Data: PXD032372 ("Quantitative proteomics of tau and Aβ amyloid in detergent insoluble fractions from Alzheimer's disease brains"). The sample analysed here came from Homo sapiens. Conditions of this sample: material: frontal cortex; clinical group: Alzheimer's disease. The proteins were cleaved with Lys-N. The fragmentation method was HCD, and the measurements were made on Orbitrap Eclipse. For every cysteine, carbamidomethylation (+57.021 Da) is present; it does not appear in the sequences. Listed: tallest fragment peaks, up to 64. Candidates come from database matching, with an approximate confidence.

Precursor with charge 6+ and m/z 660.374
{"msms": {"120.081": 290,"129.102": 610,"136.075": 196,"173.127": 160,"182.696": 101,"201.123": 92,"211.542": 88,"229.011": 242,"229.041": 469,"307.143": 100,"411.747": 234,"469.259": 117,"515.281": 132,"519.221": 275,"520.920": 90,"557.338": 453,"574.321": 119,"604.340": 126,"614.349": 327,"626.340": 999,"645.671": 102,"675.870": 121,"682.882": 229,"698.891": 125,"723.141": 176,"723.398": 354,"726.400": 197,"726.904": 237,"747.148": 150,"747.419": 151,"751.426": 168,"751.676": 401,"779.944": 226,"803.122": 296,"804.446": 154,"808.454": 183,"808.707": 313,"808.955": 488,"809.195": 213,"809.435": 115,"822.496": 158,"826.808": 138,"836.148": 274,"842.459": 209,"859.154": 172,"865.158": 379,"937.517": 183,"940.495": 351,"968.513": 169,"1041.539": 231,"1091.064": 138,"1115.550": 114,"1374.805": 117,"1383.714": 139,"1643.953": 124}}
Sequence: KVTGEVLDILTRLPESVERLTGVSISQVN(deam)HKPLRTA
Match confidence: very likely
Modifications: deamidation on N29; Formula: C173H298N50O55; Intensity explained: 37%; Backbone bonds with an ion: 11 of 35; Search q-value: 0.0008; Protein match: Flotillin-1 (FLOT1, O75955); Protein positions: 392-427; Protein's organism: Homo sapiens; Precursor neutral mass: 3956.200 Da; Residues whose order the peaks leave open: K1-E5, L7-D8, I9-T21, S26-V28, H30-K31, P32-A36
Fragment ions:
557.338: y5
822.496: y7
411.747: y7²⁺
937.517: y8
469.259: y8²⁺
626.340: y11²⁺
682.882: y12²⁺
726.400: y13²⁺
804.446: y15²⁺
515.281: b5
614.349: b6
842.459: b8
803.122: b22³⁺
836.148: b23³⁺
865.158: b24³⁺
726.904: y13²⁺+i